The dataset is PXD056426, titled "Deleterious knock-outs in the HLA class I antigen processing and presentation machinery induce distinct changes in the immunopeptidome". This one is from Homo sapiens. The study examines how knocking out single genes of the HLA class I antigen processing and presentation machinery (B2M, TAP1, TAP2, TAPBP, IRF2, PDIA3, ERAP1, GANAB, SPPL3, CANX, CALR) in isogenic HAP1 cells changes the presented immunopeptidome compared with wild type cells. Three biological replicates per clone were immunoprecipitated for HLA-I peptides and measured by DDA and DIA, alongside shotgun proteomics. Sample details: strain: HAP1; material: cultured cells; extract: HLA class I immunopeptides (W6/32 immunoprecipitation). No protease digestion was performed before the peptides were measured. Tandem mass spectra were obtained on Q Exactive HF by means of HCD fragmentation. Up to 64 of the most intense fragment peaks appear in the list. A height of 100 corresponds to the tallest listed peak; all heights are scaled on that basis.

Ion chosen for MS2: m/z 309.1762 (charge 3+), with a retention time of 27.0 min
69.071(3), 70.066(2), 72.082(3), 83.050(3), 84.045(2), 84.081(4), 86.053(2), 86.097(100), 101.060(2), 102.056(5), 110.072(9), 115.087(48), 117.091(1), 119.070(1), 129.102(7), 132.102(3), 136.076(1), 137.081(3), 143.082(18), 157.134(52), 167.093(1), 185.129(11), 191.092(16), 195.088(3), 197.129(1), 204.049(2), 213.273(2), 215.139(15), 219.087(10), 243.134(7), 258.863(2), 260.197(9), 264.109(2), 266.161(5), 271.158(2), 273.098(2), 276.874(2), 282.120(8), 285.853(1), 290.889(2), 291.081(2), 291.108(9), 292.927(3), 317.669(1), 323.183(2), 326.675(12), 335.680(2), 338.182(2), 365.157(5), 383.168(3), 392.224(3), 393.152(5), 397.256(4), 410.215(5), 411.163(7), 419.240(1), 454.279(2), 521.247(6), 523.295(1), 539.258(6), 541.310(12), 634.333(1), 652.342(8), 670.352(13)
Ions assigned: 84.045 (imm(E-H2O)), 84.081 (imm(K-NH3)), 86.097 (imm(L/I)), 102.056 (imm(E)), 110.072 (imm(H)), 115.087 (a2), 132.102 (y1), 143.082 (b2), 157.134 (internal AI-CO), 167.093 (internal GH-CO), 185.129 (internal AI), 195.088 (internal GH), 215.139 (internal IE-CO), 243.134 (internal IE), 260.197 (y2), 264.109 (internal SGH-H2O), 266.161 (internal HK), 271.158 (y5++), 282.120 (internal SGH), 323.183 (internal GHK), 326.675 (y6-H2O++), 335.680 (y6++), 392.224 (y7++), 397.256 (y3), 410.215 (internal SGHK), 411.163 (internal ESGH), 454.279 (y4), 523.295 (y5-H2O), 541.310 (y5), 652.342 (y6-H2O), 670.352 (y6)
Likeliest peptide: AAIESGHKL, confident
Modified residues: none
Elemental formula: C40H68N12O13
Precursor error: +4.2 ppm
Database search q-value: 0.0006
Protein match: Peroxisome proliferator-activated receptor gamma coactivator-related protein 1 (PPRC1, Q5VV67)
Position in protein: 1596-1604
Taxon: Homo sapiens
Precursor neutral mass: 924.507 Da
Residues the ladder does not order: none